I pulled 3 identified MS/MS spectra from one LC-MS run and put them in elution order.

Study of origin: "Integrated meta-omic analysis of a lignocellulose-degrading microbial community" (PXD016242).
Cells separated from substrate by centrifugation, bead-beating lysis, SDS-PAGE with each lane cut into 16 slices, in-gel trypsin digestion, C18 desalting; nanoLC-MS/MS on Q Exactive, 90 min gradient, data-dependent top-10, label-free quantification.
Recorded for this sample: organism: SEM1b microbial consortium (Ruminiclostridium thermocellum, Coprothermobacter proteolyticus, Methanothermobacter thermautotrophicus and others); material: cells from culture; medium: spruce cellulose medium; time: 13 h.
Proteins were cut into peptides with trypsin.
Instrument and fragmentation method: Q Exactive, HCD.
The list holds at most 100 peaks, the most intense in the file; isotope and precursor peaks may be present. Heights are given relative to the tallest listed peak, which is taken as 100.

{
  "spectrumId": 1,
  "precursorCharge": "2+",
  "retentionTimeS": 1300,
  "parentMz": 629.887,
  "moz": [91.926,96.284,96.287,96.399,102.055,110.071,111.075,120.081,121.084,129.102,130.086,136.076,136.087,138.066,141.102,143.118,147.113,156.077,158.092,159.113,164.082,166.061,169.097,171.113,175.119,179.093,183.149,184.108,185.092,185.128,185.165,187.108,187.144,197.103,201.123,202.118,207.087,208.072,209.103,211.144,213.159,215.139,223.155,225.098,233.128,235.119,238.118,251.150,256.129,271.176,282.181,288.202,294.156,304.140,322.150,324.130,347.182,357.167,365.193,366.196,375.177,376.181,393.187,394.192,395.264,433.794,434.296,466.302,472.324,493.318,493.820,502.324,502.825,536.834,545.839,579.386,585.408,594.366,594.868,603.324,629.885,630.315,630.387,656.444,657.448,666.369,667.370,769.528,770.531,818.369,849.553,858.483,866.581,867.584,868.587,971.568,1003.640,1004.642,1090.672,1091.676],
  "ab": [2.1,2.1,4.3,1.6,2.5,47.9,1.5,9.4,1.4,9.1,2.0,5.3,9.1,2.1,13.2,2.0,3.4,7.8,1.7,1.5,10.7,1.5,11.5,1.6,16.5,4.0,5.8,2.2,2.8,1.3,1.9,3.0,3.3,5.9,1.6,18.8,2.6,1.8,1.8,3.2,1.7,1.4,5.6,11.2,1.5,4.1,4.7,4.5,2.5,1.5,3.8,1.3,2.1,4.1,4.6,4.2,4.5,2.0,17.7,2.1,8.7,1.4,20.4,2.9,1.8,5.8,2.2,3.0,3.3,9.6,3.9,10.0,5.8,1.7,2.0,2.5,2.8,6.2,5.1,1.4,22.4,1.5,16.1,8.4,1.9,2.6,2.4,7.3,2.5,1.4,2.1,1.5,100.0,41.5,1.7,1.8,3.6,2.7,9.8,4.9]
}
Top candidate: APSHPIALALIR [confident, 99%]
Calculated monoisotopic mass: 1257.7557 Da
Marked peaks: 175.12 = y1; 288.20 = y2; 472.32 = y4; 585.41 = y5; 656.44 = y6; 769.53 = y7; 866.58 = y8; 433.79 = y8^2; 1003.64 = y9; 502.32 = y9^2; 1090.67 = y10; 545.84 = y10^2; 594.37 = y11^2; 169.10 = b2; 256.13 = b3; 393.19 = b4; 603.32 = b6; 858.48 = b9; 971.57 = b10; 158.09 = y1-NH3; 271.18 = y2-NH3; 849.55 = y8-NH3; 536.83 = y10-H2O^2; 238.12 = b3-H2O; 375.18 = b4-H2O; 141.10 = a2; 365.19 = a4; 629.89 = parent^2; 183.15 = internal-PI-CO; 185.09 = internal-PS; 185.13 = internal-IA; 197.10 = internal-SH-CO; 207.09 = internal-SH-H2O; 211.14 = internal-PI; 225.10 = internal-SH; 235.12 = internal-HP; 282.18 = internal-PIA; 304.14 = internal-PSH-H2O; 322.15 = internal-PSH; 395.26 = internal-PIAL; 466.30 = internal-PIALA; 579.39 = internal-PIALAL; 110.07 = imm. H; 111.08 = imm. H isotope; 366.20 = a4 isotope; 376.18 = b4-H2O isotope; 394.19 = b4 isotope; 434.30 = y8^2 isotope; 502.83 = y9^2 isotope; 594.87 = y11^2 isotope; 630.39 = parent^2 isotope; 657.45 = y6 isotope; 770.53 = y7 isotope; 867.58 = y8 isotope; 868.59 = y8 2nd isotope; 1004.64 = y9 isotope; 1091.68 = y10 isotope

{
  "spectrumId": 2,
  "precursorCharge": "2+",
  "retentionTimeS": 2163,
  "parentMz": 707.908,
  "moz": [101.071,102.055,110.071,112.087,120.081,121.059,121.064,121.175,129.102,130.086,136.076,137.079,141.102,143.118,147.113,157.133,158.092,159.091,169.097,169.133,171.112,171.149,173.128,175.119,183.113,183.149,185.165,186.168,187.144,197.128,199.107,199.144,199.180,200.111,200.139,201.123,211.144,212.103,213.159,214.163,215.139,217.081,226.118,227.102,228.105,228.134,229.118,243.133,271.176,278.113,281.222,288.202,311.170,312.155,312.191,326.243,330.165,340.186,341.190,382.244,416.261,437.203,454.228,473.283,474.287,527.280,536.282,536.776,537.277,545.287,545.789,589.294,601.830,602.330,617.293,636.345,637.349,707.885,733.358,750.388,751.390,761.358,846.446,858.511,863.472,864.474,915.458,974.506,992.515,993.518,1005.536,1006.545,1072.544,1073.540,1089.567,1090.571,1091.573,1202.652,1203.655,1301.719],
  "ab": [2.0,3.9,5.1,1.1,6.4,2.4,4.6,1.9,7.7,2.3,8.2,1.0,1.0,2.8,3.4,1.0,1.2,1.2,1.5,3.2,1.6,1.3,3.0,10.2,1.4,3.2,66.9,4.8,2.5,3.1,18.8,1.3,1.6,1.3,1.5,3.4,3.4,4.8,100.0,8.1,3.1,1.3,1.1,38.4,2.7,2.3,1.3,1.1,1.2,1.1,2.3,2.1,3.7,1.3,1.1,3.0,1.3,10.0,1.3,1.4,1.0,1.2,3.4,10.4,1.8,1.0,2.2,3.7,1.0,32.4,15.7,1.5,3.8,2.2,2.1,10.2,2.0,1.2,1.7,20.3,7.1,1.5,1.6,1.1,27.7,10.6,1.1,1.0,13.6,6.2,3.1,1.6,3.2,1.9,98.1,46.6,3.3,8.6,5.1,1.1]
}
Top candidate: IVIPEINYGQLR [confident, 99%]
Calculated monoisotopic mass: 1413.7980 Da
Marked peaks: 175.12 = y1; 288.20 = y2; 416.26 = y3; 473.28 = y4; 636.35 = y5; 750.39 = y6; 863.47 = y7; 992.52 = y8; 1089.57 = y9; 545.29 = y9^2; 1202.65 = y10; 601.83 = y10^2; 1301.72 = y11; 213.16 = b2; 326.24 = b3; 158.09 = y1-NH3; 271.18 = y2-NH3; 733.36 = y6-NH3; 846.45 = y7-NH3; 974.51 = y8-H2O; 1072.54 = y9-NH3; 536.28 = y9-H2O^2; 536.78 = y9-NH3^2; 185.17 = a2; 183.15 = internal-IP-CO; 199.11 = internal-PE-CO; 200.14 = internal-IN-CO; 211.14 = internal-IP; 215.14 = internal-EI-CO; 227.10 = internal-PE; 228.13 = internal-IN; 243.13 = internal-EI; 278.11 = internal-NY; 340.19 = internal-IPE; 454.23 = internal-PEIN; 617.29 = internal-PEINY; 101.07 = imm. Q; 102.06 = imm. E; 112.09 = imm. R-NH3; 136.08 = imm. Y; 137.08 = imm. Y isotope; 186.17 = a2 isotope; 200.11 = internal-PE-CO isotope; 214.16 = b2 isotope; 228.11 = internal-PE isotope; 341.19 = internal-IPE isotope; 474.29 = y4 isotope; 537.28 = y9-NH3^2 isotope; 545.79 = y9^2 isotope; 602.33 = y10^2 isotope; 637.35 = y5 isotope; 751.39 = y6 isotope; 864.47 = y7 isotope; 993.52 = y8 isotope; 1073.54 = y9-NH3 isotope; 1090.57 = y9 isotope; 1091.57 = y9 2nd isotope; 1203.66 = y10 isotope

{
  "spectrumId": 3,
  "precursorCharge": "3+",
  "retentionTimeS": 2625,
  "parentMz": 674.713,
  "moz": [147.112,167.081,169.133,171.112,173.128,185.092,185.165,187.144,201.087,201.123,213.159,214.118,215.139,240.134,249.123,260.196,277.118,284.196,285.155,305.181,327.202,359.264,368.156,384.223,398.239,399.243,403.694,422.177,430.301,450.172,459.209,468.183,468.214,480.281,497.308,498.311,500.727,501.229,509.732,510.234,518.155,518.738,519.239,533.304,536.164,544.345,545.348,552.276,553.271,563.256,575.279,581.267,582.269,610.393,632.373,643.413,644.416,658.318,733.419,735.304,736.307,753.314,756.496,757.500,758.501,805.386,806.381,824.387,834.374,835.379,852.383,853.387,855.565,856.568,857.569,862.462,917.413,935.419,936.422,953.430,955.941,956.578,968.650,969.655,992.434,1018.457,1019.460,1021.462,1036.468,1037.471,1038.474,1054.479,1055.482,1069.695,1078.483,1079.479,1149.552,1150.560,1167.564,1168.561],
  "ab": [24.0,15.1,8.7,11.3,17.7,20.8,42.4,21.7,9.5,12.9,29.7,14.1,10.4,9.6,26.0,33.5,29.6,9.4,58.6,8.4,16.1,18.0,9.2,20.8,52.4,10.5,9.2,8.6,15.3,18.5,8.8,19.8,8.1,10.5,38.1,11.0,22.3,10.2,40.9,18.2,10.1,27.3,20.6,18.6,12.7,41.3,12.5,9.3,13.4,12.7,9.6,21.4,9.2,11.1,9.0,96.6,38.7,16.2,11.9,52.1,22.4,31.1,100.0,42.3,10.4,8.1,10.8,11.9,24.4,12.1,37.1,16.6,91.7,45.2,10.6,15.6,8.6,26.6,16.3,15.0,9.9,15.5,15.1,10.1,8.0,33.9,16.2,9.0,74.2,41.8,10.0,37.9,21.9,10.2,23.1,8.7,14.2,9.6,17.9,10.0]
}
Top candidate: ESGGHIGDVTTIVLVNAVLK [confident, 99%]
Calculated monoisotopic mass: 2021.1157 Da
Marked peaks: 147.11 = y1; 260.20 = y2; 359.26 = y3; 430.30 = y4; 544.35 = y5; 643.41 = y6; 756.50 = y7; 855.57 = y8; 968.65 = y9; 1069.70 = y10; 468.18 = b5; 581.27 = b6; 753.31 = b8; 852.38 = b9; 953.43 = b10; 1054.48 = b11; 1167.56 = b12; 450.17 = b5-H2O; 563.26 = b6-H2O; 735.30 = b8-H2O; 368.16 = b8-H2O^2; 834.37 = b9-H2O; 935.42 = b10-H2O; 468.21 = b10-H2O^2; 1036.47 = b11-H2O; 518.74 = b11-H2O^2; 1149.55 = b12-H2O; 575.28 = b12-H2O^2; 553.27 = a6; 824.39 = a9; 171.11 = internal-IG; 173.13 = internal-VT-CO; 185.17 = internal-IV-CO; 187.14 = internal-TI-CO; 201.12 = internal-VT; 213.16 = internal-IV; 214.12 = internal-VN; 215.14 = internal-TI; 284.20 = internal-AVL; 285.16 = internal-VNA; 327.20 = internal-LVN; 384.22 = internal-VNAV; 398.24 = internal-LVNA; 399.24 = internal-LVNA isotope; 519.24 = b11-H2O^2 isotope; 545.35 = y5 isotope; 582.27 = b6 isotope; 644.42 = y6 isotope; 736.31 = b8-H2O isotope; 757.50 = y7 isotope; 758.50 = y7 2nd isotope; 835.38 = b9-H2O isotope; 853.39 = b9 isotope; 856.57 = y8 isotope; 857.57 = y8 2nd isotope; 936.42 = b10-H2O isotope; 969.66 = y9 isotope; 1037.47 = b11-H2O isotope; 1038.47 = b11-H2O 2nd isotope; 1055.48 = b11 isotope; 1150.56 = b12-H2O isotope; 1168.56 = b12 isotope